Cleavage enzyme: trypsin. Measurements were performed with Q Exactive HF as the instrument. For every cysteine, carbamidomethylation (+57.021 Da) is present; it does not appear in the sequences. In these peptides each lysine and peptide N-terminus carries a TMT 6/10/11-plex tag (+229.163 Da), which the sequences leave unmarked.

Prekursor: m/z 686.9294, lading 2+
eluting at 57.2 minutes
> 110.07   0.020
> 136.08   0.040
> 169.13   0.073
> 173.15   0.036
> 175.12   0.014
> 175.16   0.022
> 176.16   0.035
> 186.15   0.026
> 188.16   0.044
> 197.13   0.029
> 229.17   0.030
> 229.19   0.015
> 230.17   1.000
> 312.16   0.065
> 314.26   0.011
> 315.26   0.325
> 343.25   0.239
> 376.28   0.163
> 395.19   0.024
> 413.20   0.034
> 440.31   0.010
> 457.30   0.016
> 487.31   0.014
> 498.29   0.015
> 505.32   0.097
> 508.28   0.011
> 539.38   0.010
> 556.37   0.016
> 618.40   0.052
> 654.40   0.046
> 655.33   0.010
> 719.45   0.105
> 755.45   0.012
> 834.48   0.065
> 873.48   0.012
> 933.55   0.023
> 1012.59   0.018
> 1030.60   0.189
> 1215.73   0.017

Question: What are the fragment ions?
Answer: 169.13 -> int(PV-CO) | 197.13 -> int(PV) | 230.17 -> cleaved tag | 312.16 -> int(PVD) | 315.26 -> a1 | 343.25 -> b1 | 376.28 -> y1 | 413.20 -> int(PVDT) | 440.31 -> b2 | 487.31 -> y2-H2O | 505.32 -> y2 | 539.38 -> b3 | 618.40 -> y3 | 654.40 -> b4 | 655.33 -> int(PVDTLE) | 719.45 -> y4 | 755.45 -> b5 | 834.48 -> y5 | 933.55 -> y6 | 1012.59 -> y7-H2O | 1030.60 -> y7

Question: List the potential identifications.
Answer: IPVDTLEK (confidence 0.99)

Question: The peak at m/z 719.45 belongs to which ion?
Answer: m/z 719.45 corresponds to y4, i.e. the last 4 residues (TLEK), charge 1+.

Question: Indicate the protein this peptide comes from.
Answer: Complex I assembly factor ACAD9, mitochondrial (Acad9, Q8JZN5), residues 97 to 104.

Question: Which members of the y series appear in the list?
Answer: y1, y2, y3, y4, y5, y6 and y7.